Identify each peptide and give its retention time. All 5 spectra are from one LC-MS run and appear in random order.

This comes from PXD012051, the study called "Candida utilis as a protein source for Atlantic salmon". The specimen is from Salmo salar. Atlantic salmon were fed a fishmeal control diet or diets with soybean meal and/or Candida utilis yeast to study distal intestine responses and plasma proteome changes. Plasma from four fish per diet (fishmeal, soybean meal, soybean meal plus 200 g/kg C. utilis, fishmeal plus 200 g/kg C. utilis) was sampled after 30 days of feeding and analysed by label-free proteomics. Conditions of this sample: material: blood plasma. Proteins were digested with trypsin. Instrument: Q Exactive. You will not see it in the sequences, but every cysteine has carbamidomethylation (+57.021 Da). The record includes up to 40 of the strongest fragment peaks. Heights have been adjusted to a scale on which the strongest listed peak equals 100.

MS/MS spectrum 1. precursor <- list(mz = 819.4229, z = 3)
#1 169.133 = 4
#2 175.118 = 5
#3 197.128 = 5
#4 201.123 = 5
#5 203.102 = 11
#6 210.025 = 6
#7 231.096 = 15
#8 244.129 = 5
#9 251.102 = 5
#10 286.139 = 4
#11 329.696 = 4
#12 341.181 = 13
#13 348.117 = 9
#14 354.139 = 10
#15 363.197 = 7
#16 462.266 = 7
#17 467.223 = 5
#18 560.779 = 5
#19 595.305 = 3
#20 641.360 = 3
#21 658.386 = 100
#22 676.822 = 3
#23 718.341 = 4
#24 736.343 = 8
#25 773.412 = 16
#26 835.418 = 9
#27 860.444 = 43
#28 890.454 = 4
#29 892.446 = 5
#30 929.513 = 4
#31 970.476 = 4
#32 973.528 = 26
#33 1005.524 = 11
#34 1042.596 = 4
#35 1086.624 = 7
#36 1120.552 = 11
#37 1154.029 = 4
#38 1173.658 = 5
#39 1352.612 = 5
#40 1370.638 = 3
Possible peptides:
1. TEVDKYVGIDYSLLSDPVVTSR - near certain, 99%
Peak labels:
mz,ion
169.133,internal-PV-CO
175.118,y1
197.128,internal-PV
201.123,internal-SL
203.102,a2
231.096,b2
244.129,internal-DK
251.102,internal-YS
286.139,internal-GID
329.696,y6++
363.197,y3
462.266,y4
560.779,b10++
641.360,y6-NH3
658.386,y6
676.822,b12-H2O++
718.341,b6-H2O
736.343,b6
773.412,y7
835.418,b7
860.444,y8
892.446,b8
973.528,y9
1005.524,b9
1086.624,y10
1120.552,b10
1173.658,y11
1370.638,b12
Eluted at 104.1 min

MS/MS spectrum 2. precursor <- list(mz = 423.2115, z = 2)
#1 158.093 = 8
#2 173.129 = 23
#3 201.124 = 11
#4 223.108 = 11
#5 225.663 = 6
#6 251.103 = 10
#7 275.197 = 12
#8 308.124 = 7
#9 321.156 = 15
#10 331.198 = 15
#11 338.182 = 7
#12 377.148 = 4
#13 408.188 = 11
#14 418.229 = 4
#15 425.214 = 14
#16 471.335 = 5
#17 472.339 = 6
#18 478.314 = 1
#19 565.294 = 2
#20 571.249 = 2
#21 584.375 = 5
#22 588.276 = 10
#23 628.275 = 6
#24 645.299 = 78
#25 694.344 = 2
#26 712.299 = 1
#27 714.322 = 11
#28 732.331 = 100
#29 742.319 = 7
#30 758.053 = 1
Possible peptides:
1. LSGYSYR - near certain, 99%
Peak labels:
mz,ion
158.093,y1-NH3
173.129,a2
201.124,b2
223.108,internal-YS-CO
251.103,internal-YS
308.124,internal-SGY
321.156,y2-NH3
338.182,y2
408.188,y3-NH3
425.214,y3
571.249,y4-NH3
588.276,y4
628.275,y5-NH3
645.299,y5
714.322,y6-H2O
732.331,y6
Eluted at 32.1 min

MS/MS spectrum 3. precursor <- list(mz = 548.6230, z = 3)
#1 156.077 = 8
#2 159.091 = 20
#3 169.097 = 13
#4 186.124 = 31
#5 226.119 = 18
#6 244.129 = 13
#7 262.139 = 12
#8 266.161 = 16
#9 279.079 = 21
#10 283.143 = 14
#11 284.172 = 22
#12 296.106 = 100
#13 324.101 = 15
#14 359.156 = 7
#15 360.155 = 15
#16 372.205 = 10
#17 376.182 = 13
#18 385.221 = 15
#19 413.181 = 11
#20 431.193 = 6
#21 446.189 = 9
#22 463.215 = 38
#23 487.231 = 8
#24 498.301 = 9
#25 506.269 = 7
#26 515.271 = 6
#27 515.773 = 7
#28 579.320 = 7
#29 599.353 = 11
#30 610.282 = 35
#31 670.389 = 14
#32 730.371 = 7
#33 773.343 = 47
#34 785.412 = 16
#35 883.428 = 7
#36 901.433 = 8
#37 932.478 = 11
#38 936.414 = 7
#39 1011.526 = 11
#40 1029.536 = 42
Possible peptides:
1. GKWDKPFDATLTHK - near certain, 99%
Peak labels:
mz,ion
159.091,imm. W
169.097,b2-NH3
186.124,b2
266.161,y2-H2O
284.172,y2
360.155,internal-PFD
372.205,b3
385.221,y3
431.193,internal-PFDA
487.231,b4
498.301,y4
506.269,y9-H2O++
515.271,y9++
515.773,y9++ M+1
579.320,y10++
599.353,y5
670.389,y6
785.412,y7
932.478,y8
1011.526,y9-H2O
1029.536,y9
Probable second peptide in the scan: CYYFSNDK (2+, m/z 548.72): y2 262.139, b2 324.101, y3 376.182, y4 463.215, y5 610.282, y6 773.343, y7 936.414
Eluted at 42.5 min

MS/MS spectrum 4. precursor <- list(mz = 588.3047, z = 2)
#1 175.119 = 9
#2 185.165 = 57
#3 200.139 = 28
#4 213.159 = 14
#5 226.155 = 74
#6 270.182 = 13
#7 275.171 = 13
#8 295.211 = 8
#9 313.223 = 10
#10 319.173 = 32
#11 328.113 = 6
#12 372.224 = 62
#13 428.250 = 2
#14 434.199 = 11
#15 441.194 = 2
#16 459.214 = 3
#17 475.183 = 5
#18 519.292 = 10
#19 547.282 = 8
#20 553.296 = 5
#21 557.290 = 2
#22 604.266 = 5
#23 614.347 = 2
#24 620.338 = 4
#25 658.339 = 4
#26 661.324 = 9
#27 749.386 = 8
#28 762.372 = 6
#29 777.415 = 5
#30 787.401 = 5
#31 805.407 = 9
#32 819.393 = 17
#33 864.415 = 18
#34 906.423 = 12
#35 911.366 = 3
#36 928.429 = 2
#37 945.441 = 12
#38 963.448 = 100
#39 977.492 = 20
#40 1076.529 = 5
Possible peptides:
1. VIGSGTNLDSGR - near certain, 99%
Peak labels:
mz,ion
175.119,y1
185.165,a2
213.159,b2
270.182,b3
319.173,y3
434.199,y4
547.282,y5
661.324,y6
762.372,y7
819.393,y8
906.423,y9
945.441,y10-H2O
963.448,y10
1076.529,y11
Eluted at 33.7 min

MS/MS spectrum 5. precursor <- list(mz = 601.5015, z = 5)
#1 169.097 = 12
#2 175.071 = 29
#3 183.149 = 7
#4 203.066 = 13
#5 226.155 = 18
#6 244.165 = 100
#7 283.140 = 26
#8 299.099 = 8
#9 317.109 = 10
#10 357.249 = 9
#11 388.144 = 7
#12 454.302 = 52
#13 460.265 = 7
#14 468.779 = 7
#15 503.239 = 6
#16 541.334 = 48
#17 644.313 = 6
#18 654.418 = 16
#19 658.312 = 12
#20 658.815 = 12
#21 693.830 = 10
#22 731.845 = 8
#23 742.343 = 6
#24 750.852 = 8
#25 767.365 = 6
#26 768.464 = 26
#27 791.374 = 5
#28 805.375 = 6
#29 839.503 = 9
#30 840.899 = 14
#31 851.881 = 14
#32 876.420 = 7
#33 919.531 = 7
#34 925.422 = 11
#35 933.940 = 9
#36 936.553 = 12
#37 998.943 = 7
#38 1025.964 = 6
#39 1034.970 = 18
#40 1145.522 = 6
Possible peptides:
1. DSNAGELHVSDGHFVHFFAPANLSPLPK - near certain, 99%
Peak labels:
mz,ion
169.097,internal-AP
175.071,a2
203.066,b2
226.155,y2-H2O
244.165,y2
283.140,internal-PAN
299.099,b3-H2O
317.109,b3
357.249,y3
388.144,b4
454.302,y4
460.265,y9-NH3++
468.779,y9++
503.239,internal-HFFA
541.334,y5
654.418,y6
768.464,y7
839.503,y8
851.881,b16++
919.531,y9-NH3
925.422,b17++
936.553,y9
998.943,b18++
1025.964,b19-NH3++
Eluted at 95.3 min